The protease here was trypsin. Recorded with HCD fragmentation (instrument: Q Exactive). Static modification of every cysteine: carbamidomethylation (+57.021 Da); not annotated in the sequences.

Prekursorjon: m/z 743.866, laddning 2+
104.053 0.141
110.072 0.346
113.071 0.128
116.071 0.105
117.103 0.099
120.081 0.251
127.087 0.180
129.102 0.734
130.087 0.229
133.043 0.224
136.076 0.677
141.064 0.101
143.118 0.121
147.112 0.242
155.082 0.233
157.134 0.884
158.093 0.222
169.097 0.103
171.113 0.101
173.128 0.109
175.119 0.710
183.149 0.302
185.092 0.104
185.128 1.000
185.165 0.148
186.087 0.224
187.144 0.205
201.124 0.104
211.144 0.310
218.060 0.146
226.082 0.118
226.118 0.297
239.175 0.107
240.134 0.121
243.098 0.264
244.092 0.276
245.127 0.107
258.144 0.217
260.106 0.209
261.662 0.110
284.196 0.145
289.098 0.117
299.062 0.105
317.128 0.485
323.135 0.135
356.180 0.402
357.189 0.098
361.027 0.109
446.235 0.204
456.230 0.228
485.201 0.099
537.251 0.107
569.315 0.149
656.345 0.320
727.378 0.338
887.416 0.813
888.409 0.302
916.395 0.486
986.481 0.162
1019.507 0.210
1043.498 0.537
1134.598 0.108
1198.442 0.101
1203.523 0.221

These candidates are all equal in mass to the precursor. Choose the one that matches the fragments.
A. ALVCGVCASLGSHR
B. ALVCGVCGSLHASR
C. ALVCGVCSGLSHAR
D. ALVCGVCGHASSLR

A = ALVCGVCASLGSHR. Count of matched b and y ions: 11 for A, 8 for B, 8 for C and 8 for D.

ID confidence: firm
Assignments:
175.119 → y1 +R
456.230 → y4 +GSH
569.315 → y5 +L
656.345 → y6 +S
727.378 → y7 +A
887.416 → y8 +C
986.481 → y9 +V
1043.498 → y10 +G
1203.523 → y11 +C
185.128 → b2 +AL
284.196 → b3 +V
158.093 → y1-NH3
157.134 → a2
240.134 → int SLG-H2O
258.144 → int SLG
317.128 → int VCG
110.072 → imm(H)
133.043 → imm(C(cam))